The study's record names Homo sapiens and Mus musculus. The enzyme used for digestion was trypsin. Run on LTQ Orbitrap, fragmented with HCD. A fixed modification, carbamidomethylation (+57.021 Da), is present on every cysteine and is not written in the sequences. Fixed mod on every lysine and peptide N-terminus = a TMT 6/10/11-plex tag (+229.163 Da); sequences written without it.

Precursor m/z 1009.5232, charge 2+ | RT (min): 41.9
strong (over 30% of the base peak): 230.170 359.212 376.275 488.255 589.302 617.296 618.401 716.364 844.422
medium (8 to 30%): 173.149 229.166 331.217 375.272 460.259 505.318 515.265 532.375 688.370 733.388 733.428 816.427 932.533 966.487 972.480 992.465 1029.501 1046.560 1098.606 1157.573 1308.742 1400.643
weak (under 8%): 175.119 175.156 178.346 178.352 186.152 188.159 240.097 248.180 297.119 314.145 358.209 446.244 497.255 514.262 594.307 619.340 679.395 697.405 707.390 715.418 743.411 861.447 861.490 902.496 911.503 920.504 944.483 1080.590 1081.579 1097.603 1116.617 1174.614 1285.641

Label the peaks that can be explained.
y(1) 376.275 | y(2) 505.318 | y(3) 618.401 | y(4) 733.428 | y(5) 861.490 | y(7) 1046.560 | y(8) 1174.614 | b(1) 359.212 | b(2) 488.255 | b(3) 617.296 | b(4) 716.364 | b(5) 844.422 | b(6) 972.480 | b(7) 1029.501 | b(10) 1400.643 | y(4)-H2O 715.418 | a(1) 331.217 | a(2) 460.259 | a(3) 589.302 | a(4) 688.370 | a(5) 816.427 | a(6) 944.483 | int QQG 314.145 | intact tag 230.170

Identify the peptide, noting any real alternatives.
{"EEEVQQGQQDLEK": "confident"}